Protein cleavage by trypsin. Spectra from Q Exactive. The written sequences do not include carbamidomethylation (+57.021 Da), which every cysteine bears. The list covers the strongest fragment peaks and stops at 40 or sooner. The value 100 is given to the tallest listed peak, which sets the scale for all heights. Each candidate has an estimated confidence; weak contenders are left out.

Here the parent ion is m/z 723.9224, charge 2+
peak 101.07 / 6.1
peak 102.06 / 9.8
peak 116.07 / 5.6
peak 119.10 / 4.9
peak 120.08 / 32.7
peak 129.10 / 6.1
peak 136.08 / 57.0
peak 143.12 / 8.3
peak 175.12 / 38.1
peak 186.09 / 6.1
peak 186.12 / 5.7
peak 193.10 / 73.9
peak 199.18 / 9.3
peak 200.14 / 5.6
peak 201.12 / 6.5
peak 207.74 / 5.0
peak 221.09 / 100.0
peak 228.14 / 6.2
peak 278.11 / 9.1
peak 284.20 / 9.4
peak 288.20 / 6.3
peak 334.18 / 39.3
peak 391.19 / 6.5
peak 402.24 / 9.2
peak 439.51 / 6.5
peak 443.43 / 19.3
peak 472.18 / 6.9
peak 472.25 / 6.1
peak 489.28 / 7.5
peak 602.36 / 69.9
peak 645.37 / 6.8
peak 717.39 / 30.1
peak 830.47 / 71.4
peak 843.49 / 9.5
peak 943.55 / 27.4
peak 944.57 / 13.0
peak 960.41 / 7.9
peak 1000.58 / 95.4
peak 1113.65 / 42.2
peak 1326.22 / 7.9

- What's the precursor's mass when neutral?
  1445.830 Da. Working: subtract the proton mass 1.00728 from the m/z, then multiply by 2.

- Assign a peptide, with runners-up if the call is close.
  GYLLGILDLNSLR
Posterior probability: 0.99
Alternatives: nothing close

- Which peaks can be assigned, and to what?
  imm(Y) (136.08); y1 (175.12); a2 (193.10); int LN-CO (200.14); int SL (201.12); b2 (221.09); int LN (228.14); int LLG (284.20); y2 (288.20); b3 (334.18); y4-NH3 (472.25); y4 (489.28); y5 (602.36); y6 (717.39); y7 (830.47); y8 (943.55); y9 (1000.58); y10 (1113.65)

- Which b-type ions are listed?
  b2 and b3.